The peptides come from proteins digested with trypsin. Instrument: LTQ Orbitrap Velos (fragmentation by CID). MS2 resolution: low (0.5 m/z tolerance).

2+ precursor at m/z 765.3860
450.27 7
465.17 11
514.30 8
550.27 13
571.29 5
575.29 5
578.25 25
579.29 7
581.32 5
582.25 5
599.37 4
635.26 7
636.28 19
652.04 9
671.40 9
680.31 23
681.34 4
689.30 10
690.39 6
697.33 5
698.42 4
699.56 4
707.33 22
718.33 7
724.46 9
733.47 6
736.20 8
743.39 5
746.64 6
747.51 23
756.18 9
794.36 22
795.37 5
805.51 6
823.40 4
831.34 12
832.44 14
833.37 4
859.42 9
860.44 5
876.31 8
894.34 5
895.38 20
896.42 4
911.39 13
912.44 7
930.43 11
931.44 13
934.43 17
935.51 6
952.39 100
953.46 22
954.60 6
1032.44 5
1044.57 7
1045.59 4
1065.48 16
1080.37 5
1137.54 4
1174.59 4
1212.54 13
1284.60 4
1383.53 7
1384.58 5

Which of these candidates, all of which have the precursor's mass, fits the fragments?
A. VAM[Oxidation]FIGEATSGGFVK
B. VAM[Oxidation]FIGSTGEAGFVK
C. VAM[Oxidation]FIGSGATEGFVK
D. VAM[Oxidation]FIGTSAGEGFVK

It's D: VAM[Oxidation]FIGTSAGEGFVK.

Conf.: almost certain
Ion assignments: 450.27 (y4); 465.17 (b4); 550.27 (a5); 578.25 (b5); 579.29 (y5); 635.26 (b6); 636.28 (y6); 671.40 (y13-H2O^2); 680.31 (y13^2); 689.30 (y7-H2O); 707.33 (y7); 718.33 (b7-H2O); 736.20 (b7); 756.18 (parent-H2O^2); 794.36 (y8); 823.40 (b8); 876.31 (b9-H2O); 894.34 (b9); 895.38 (y9); 896.42 (y9 13C); 934.43 (y10-H2O); 935.51 (y10-H2O 13C); 952.39 (y10); 953.46 (y10 13C); 1065.48 (y11); 1080.37 (b11); 1137.54 (b12); 1212.54 (y12); 1284.60 (b13); 1383.53 (b14); 1384.58 (b14 13C)